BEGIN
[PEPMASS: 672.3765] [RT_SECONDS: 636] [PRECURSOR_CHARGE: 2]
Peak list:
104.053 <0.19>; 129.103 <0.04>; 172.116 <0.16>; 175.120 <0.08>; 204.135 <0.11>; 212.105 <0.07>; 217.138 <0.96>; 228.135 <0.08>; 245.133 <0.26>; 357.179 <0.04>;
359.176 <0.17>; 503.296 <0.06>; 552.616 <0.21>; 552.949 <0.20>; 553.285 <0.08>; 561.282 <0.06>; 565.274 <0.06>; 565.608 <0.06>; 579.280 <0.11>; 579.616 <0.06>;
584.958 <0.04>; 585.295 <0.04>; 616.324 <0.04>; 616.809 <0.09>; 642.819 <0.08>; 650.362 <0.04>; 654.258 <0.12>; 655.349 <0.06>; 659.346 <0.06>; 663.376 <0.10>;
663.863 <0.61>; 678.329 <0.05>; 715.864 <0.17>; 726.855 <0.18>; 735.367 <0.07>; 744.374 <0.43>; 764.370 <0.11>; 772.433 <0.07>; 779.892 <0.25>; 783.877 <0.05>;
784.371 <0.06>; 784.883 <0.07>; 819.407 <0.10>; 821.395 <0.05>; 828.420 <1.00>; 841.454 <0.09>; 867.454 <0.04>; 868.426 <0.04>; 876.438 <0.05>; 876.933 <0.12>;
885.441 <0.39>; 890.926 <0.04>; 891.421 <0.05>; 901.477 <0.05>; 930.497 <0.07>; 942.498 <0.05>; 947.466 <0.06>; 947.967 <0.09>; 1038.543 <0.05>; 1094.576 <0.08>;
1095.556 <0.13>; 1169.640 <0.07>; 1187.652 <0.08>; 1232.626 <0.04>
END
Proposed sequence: RKENIAETLNR (strong)
Mods: none; Theoretical neutral mass: 1342.7317 Da; Error: +5.0 ppm; Matched intensity: 15%; Bonds covered: 5 of 10; From protein: Heterodisulfide reductase, iron-sulfur-binding subunit, putative (DVU_0849, Q72DT0)
Fragment annotation:
- y1, 175.120
- y4, 503.296
- p-H2O++, 663.376
- p-NH3++, 663.863
- b7, 841.454
- y8, 930.497
- b8, 942.498
- b9-NH3, 1038.543
- b10, 1169.640
- y10, 1187.652
Another precursor seems to contribute: MINPAGPTHGHEIRPSDGK, 3+, precursor 672.00. Ions: y2 204.135, b2 245.133, b3 359.176, y6 659.346, y7 772.433, y8 901.477, y10 1095.556, y11 1232.626

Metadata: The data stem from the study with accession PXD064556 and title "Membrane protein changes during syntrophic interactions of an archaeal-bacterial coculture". The study's record names Nitratidesulfovibrio vulgaris str. Hildenborough and Methanococcus maripaludis S2. The sample: material: whole cells; medium: CCMA medium, anaerobic, 37 °C; time: stationary phase. Digestion protease: trypsin. Mass spectrometer: Orbitrap Exploris 480. Fragmentation method: HCD.